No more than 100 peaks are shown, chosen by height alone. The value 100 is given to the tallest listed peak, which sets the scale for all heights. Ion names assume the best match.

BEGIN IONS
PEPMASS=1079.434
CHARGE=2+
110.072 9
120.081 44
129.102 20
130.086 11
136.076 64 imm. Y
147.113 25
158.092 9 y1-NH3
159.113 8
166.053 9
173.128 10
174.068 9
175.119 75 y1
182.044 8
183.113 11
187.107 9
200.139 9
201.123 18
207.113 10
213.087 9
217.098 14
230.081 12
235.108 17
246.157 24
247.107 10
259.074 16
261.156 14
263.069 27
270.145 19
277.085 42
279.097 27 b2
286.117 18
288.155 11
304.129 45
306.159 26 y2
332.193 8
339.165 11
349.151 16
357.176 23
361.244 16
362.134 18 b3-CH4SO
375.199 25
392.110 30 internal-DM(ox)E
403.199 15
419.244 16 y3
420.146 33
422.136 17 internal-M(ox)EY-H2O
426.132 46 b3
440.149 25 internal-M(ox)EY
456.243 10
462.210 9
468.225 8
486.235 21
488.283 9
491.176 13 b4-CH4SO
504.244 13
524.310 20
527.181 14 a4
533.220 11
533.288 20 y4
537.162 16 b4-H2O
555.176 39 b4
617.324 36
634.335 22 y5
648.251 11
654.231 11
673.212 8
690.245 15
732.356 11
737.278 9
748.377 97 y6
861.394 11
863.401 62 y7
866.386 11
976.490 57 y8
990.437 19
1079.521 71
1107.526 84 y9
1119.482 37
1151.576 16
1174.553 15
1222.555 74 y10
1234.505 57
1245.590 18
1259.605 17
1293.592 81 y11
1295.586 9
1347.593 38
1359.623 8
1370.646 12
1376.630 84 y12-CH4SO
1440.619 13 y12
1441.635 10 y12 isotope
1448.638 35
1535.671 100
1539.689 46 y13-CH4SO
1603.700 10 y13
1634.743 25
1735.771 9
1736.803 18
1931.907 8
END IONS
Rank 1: YDM(ox)EYM(ox)ADMLDNTNLMR
Chance of being right: 99%
Modifications: oxidation on M3 and oxidation on M6
Molecular formula: C88H136N22O33S4
Monoisotopic mass: 2156.8523 Da
Intensity explained: 44%
Bonds covered: 15 of 16
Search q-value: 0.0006
Stretches of unproven order: Y1-D2

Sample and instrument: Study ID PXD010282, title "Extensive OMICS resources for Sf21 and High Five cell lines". Organisms in this study: Spodoptera frugiperda and Trichoplusia ni. Recorded for this sample: strain: Sf21; material: cells; extract: tryptic peptides, high pH reversed-phase prefractionated; method: MaxQuant Andromeda peak list, HCD FTMS. The protease used was trypsin. The peak lists were processed by MaxQuant, which moves fragments of known charge to their 1+ m/z.